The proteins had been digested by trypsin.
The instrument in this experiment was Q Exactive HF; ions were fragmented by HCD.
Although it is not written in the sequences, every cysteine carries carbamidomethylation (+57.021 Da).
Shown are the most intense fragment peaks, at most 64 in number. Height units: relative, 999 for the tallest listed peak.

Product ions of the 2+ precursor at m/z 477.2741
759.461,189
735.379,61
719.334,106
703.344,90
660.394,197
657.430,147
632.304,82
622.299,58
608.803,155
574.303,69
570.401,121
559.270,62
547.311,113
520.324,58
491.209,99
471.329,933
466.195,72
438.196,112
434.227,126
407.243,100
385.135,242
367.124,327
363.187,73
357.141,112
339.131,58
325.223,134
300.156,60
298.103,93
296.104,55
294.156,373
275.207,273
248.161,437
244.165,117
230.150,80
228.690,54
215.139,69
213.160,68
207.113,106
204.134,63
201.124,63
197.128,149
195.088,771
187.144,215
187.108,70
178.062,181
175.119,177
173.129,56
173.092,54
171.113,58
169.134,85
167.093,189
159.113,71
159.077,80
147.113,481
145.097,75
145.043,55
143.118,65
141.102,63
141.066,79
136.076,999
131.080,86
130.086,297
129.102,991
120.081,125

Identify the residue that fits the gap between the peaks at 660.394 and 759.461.
The gap comes to 99.067. The residue that fits is valine (V), residue mass 99.068.

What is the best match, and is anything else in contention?
GHVIIADTK [99%]

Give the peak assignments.
129.102 [y1-H2O] | 130.086 [y1-NH3] | 147.113 [y1] | 167.093 [a2] | 195.088 [b2] | 230.150 [y2-H2O] | 248.161 [y2] | 294.156 [b3] | 300.156 [internal IAD] | 363.187 [y3] | 407.243 [b4] | 434.227 [y4] | 520.324 [b5] | 547.311 [y5] | 660.394 [y6] | 759.461 [y7]

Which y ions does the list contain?
y1, y2, y3, y4, y5, y6 and y7.

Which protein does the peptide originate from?
Unconventional myosin-Ia (MYO1A, A0A8D0UCE5), residues 919 to 927 (shared; other genes: 2).

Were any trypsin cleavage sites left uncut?
Count: 0.

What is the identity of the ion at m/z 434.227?
m/z 434.227 is due to y4, that is, the last 4 residues (ADTK), charge 1+.